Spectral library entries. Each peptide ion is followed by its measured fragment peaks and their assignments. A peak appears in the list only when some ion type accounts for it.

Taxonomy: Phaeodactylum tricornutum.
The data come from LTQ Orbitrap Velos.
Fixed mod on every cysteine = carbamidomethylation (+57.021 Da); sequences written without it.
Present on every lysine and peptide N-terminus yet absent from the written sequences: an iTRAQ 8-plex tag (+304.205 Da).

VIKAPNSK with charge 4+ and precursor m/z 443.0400
184.108 5 internal-PN-CO
212.103 15 internal-PN
299.134 4 internal-PNS
305.215 11 cleaved tag
366.220 6 y4-H2O++
366.711 15 y4-NH3++
375.224 28 y4++
376.281 4 a1
404.277 54 b1
410.742 4 y5++
451.314 19 y1
475.332 100 b3++
510.851 61 b4++
517.362 12 b2
520.337 4 y2-H2O
538.346 29 y2
616.400 5 b6++
617.426 6 internal-IKA
634.378 5 y3-H2O
635.361 10 y3-NH3
652.389 26 y3
732.417 11 y4-NH3
749.442 26 y4
Chance of being right: 0.99

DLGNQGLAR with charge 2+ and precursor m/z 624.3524
112.087 21 imm(R-NH3)
158.092 25 y1-NH3
175.118 100 y1
229.131 16 y2-NH3
243.108 6 internal-NQ
246.154 11 y2
300.131 6 internal-GNQ
305.209 8 cleaved tag
357.149 6 internal-GNQG
399.233 6 y4-NH3
416.258 8 y4
420.235 83 b1
527.296 6 y5-NH3
533.317 8 b2
544.325 9 y5
590.340 10 b3
641.340 6 y6-NH3
704.383 13 b4
715.387 25 y7
811.433 6 y8-NH3
828.465 81 y8
832.433 7 b5
872.438 5 b6-NH3
889.456 18 b6
Chance of being right: 0.99

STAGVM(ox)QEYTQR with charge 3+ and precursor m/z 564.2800
101.071 6 imm(Q)
129.102 6 internal-GV-CO
136.076 7 imm(Y)
157.097 23 internal-GV
175.119 11 y1
276.101 9 internal-M(ox)Q
303.177 10 y2
305.215 5 cleaved tag
403.695 6 y6-H2O++
404.226 17 y3
454.216 12 y7-CH4SO++
475.279 7 b2-H2O
486.216 19 y7++
493.290 9 b2
536.334 7 a3
542.951 35 p-CH4SO+++
546.317 7 b3-H2O
567.288 54 y4
621.348 100 b4
678.315 4 y5-H2O
692.423 14 a5
696.332 43 y5
720.417 82 b5
806.381 5 y6-H2O
807.362 14 y6-NH3
824.389 72 y6
867.451 18 b6
907.428 20 y7-CH4SO
954.405 4 y7-NH3
971.425 39 y7
1127.521 4 y9
Chance of being right: 0.99

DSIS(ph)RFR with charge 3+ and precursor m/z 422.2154
112.087 2 imm(R-NH3)
175.119 6 y1
231.134 1 y3-NH3++
239.647 11 y3++
322.186 4 y2
374.229 4 y6-H3PO4++
389.556 100 p-H3PO4+++
392.242 5 a1
461.262 2 y3-NH3
645.310 3 y4
689.378 2 b4-H3PO4
758.395 2 y5
845.422 5 y6
Chance of being right: 0.85
Other contenders: DS(ph)ISRFR: 0.15

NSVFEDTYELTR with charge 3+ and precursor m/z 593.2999
102.055 7 imm(E)
136.076 22 imm(Y)
175.119 14 y1
249.124 11 internal-FE-CO
276.167 13 y2
277.119 24 internal-FE
341.182 6 y5++
389.251 25 y3
392.147 11 internal-FED
419.253 24 b1
488.275 43 b2-H2O
500.281 6 y4-H2O
506.285 100 b2
518.294 41 y4
577.359 14 a3
587.344 24 b3-H2O
605.354 81 b3
681.358 54 y5
752.422 43 b4
782.405 48 y6
879.418 17 y7-H2O
881.467 11 b5
897.432 78 y7
996.494 18 b6
1008.463 24 y8-H2O
1026.475 68 y8
1079.537 12 b7-H2O
1097.536 10 b7
1155.535 25 y9-H2O
1173.543 92 y9
Chance of being right: 0.99